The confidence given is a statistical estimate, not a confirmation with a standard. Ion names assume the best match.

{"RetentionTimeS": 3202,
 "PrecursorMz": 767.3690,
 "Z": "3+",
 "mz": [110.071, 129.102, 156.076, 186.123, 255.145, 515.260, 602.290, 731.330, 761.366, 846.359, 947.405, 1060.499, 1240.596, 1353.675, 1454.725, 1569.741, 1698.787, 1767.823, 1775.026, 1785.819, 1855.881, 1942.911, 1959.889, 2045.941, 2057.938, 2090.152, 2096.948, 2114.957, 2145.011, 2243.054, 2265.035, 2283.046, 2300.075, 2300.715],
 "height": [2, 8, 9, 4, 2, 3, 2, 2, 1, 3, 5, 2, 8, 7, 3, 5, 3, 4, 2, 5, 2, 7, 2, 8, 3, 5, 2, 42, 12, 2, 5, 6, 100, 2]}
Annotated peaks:
| m/z | ion |
|---|---|
| 156.076 | y1 |
| 255.145 | y2 |
| 515.260 | y4 |
| 602.290 | y5 |
| 731.330 | y6 |
| 846.359 | y7 |
| 947.405 | y8 |
| 1060.499 | y9 |
| 1855.881 | y15 |
| 1942.911 | y16 |
| 2057.938 | y17 |
| 2114.957 | y18 |
| 2243.054 | y19 |
| 186.123 | b2 |
| 1240.596 | b11 |
| 1353.675 | b12 |
| 1454.725 | b13 |
| 1569.741 | b14 |
| 1698.787 | b15 |
| 1785.819 | b16 |
| 2045.941 | b18 |
| 2145.011 | b19 |
| 2096.948 | y18-H2O |
| 1767.823 | b16-H2O |
| 761.366 | precursor-H2O(3+) |
| 2300.075 | precursor |
| 110.071 | imm(H) |
Peptide call: GKGDSSIRYFEITDESPYVH
P(correct): 99%
Modified residues: none
Chemical formula: C102H150N26O35
Matched intensity: 89%
Backbone bonds with an ion: 13 of 19
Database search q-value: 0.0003
Protein's organism: Bos taurus
Residues whose order the peaks leave open: S6-E11, P17-Y18

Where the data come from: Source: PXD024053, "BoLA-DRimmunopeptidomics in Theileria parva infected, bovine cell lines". Taxonomy: Bos taurus. The experiment did not involve protease digestion of the sample.